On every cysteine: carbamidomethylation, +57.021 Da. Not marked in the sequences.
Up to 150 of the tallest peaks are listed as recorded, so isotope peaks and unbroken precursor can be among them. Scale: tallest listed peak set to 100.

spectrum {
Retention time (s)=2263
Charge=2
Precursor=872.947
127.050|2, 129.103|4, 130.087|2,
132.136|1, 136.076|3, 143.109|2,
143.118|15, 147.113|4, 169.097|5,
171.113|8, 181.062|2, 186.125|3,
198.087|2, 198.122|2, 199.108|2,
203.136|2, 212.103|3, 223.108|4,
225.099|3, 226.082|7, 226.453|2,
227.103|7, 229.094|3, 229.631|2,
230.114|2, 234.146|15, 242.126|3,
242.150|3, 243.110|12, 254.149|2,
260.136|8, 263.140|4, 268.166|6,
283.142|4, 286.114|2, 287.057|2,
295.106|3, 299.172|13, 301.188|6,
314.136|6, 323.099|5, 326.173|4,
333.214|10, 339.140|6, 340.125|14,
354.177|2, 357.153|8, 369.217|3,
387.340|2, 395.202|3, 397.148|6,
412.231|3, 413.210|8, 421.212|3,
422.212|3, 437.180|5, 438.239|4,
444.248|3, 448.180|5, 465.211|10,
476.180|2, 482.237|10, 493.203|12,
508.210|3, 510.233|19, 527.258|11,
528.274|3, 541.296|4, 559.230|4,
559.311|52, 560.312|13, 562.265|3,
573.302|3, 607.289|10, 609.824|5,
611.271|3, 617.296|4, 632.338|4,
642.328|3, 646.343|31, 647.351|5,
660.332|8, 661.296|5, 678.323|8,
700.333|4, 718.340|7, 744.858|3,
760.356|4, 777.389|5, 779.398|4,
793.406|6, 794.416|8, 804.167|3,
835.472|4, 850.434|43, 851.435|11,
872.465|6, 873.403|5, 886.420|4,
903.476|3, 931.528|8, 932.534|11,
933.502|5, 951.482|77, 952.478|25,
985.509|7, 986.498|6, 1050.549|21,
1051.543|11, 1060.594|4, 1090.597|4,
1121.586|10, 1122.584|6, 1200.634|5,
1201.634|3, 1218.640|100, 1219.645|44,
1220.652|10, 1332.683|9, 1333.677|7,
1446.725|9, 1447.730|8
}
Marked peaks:
y1 +K: 147.11
y2 +S: 234.15
y3 +V: 333.21
y5 +PE: 559.31
y6 +S: 646.34
y7 +F: 793.41
y8 +G: 850.43
y9 +T: 951.48
y10 +V: 1050.55
y11 +A: 1121.59
y12 +P: 1218.64
y12^2: 609.82
y13 +N: 1332.68
y14 +N: 1446.73
b2 +GI: 171.11
b3 +Q: 299.17
b5 +NN: 527.26
b8 +PAV: 794.42
y1-H2O: 129.10
y1-NH3: 130.09
y4-H2O: 444.25
y5-H2O: 541.30
y12-H2O: 1200.63
b4-H2O: 395.20
b5-NH3: 510.23
b6-NH3: 607.29
b7-NH3: 678.32
b8-NH3: 777.39
a2: 143.12
int. PA: 169.10
int. PE-CO: 199.11
int. NP: 212.10
int. PE: 227.10
int. NN: 229.09
int. IQ: 242.15
int. QN: 243.11
int. PAV: 268.17
int. NPA: 283.14
int. SPE: 314.14
int. PEV: 326.17
int. QNN: 357.15
int. PAVT: 369.22
int. PAVTGF: 573.30
y5+i: 560.31
y6+i: 647.35
y8+i: 851.44
y9+i: 952.48
y10+i: 1051.54
y11+i: 1122.58
y12-H2O+i: 1201.63
y12+i: 1219.65
y12+2i: 1220.65
y13+i: 1333.68
y14+i: 1447.73
Assignment: GIQNNPAVTGFSPEVSK - 0.99
Molecular formula: C76H121N21O26; Bonds covered: 14 of 16; Protein match: Mitochondrial inner membrane protease ATP23 (FUG_LOCUS245026, A0A2H3FHR5); Protein's organism: Gibberella zeae; Precursor neutral mass: 1743.879 Da

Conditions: Species: Fusarium graminearum. Sample conditions: extract: stress granule-enriched fraction. Protease used: trypsin. Acquisition was done on Q Exactive.